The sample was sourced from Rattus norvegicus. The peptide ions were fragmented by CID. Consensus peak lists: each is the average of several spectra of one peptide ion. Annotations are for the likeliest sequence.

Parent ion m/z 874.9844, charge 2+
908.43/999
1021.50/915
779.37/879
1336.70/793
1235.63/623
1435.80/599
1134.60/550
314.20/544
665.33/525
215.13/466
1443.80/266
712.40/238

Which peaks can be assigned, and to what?
665.33 = y5; 779.37 = y6 +N; 908.43 = y7 +E; 1021.50 = y8 +L; 1134.60 = y9 +I; 1235.63 = y10 +T; 1336.70 = y11 +T; 1435.80 = y12 +V; 215.13 = b2 +TL; 314.20 = b3 +V; 1443.80 = b13

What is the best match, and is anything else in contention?
TLVVTTILENPYVMR, probability 99%

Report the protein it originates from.
Glutamate receptor ionotropic, kainate 5 (Grik5, Q63273), residues 416 to 430.

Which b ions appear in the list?
b2, b3 and b13.

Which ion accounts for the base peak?
m/z: 908.43 | Ion: y7 | Description: the last 7 residues (ENPYVMR), charge 1+

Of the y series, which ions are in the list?
y5, y6, y7, y8, y9, y10, y11 and y12.